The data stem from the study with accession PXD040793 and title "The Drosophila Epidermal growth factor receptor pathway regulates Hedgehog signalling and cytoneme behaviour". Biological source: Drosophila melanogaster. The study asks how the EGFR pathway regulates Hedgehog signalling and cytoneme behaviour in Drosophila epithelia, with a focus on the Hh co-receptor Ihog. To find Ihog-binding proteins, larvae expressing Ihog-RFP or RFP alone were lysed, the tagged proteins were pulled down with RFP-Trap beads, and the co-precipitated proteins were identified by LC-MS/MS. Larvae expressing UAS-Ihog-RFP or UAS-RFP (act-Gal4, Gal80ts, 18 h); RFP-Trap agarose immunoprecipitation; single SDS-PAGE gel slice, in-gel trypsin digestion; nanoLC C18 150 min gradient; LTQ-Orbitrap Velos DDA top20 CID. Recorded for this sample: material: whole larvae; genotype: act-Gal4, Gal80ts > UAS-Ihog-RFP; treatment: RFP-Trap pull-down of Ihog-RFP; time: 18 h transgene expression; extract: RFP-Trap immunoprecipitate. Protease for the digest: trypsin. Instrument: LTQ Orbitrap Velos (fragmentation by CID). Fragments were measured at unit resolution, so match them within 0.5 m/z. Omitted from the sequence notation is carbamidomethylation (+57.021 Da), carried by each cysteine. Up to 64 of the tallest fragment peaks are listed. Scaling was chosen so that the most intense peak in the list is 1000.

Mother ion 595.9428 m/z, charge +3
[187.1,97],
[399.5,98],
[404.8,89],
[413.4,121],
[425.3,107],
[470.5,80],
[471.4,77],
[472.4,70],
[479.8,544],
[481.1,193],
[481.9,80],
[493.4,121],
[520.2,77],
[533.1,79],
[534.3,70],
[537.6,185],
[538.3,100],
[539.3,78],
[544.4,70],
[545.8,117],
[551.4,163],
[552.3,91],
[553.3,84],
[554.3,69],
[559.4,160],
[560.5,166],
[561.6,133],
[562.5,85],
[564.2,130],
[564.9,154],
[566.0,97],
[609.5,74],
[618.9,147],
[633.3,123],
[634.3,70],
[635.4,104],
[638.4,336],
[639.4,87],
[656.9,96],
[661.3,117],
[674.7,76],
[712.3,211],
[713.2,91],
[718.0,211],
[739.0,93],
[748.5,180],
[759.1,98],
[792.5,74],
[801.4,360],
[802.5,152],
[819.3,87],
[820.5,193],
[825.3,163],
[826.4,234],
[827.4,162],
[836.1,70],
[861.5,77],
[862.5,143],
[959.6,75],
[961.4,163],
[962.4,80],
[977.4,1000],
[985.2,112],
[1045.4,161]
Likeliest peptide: DDGHSTVLCYSLQYK
P(correct): 99%
Not ruled out: none close
Modified residues: only the fixed ones
Chemical formula: C77H116N20O27S
Calculated monoisotopic mass: 1784.8039 Da
Share of listed intensity explained: 29%
Bonds covered: 10 of 14
From protein: Protein Obscurin (Obsc, A8DYP0)
Position in protein: 3773-3787
Taxon: Drosophila melanogaster
Order not shown by the fragments: D2-H4, S5-V7
Assigned peaks: 413.4 [b8^2] | 425.3 [b4] | 493.4 [b9^2] | 551.4 [y4] | 609.5 [b11-H2O^2] | 638.4 [y5] | 639.4 [y5 isotope] | 674.7 [b12^2] | 712.3 [b7] | 713.2 [b7 isotope] | 739.0 [b13^2] | 801.4 [y6] | 802.5 [y6 isotope] | 820.5 [b14^2] | 825.3 [b8] | 836.1 [y14^2] | 961.4 [y7] | 962.4 [y7 isotope]